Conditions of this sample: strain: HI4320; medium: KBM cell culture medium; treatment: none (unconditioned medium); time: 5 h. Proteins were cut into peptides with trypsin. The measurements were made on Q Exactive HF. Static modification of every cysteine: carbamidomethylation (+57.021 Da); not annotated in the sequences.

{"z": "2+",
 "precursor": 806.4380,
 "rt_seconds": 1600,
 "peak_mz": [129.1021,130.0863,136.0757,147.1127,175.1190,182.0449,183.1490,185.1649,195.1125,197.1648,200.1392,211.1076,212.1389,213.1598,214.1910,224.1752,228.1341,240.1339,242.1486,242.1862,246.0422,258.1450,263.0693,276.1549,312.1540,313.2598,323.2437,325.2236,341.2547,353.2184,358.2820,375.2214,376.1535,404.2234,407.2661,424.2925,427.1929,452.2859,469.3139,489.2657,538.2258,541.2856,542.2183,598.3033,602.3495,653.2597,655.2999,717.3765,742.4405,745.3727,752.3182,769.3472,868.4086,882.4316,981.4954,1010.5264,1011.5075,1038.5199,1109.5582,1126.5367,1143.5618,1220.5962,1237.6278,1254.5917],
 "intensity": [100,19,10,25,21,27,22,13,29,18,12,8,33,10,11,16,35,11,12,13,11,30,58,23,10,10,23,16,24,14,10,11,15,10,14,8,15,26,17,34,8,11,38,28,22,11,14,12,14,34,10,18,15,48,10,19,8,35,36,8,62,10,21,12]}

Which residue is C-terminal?
Residue: lysine (K).

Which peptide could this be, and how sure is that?
1. KLVQPSNQDINVEK 99%

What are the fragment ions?
129.1021: y1-H2O
130.0863: y1-NH3
147.1127: y1
214.1910: a2
224.1752: b2-H2O
242.1862: b2
258.1450: y2-H2O
276.1549: y2
313.2598: a3
323.2437: b3-H2O
341.2547: b3
375.2214: y3
427.1929: internal QPSN
452.2859: b4-NH3
469.3139: b4
489.2657: y4
542.2183: internal PSNQD
602.3495: y5
655.2999: internal PSNQDI
717.3765: y6
1010.5264: b9
1126.5367: y10-NH3
1143.5618: y10
1254.5917: y11-NH3
Likely interfering peptide: DM[+15.9949]LQAGVHFGHQTR/2 at m/z 806.89, with y1 175.1190, b2 263.0693, b3 376.1535, y3 404.2234, y4 541.2856, y5 598.3033, y6 745.3727, y7 882.4316, y8 981.4954, y9 1038.5199, y10 1109.5582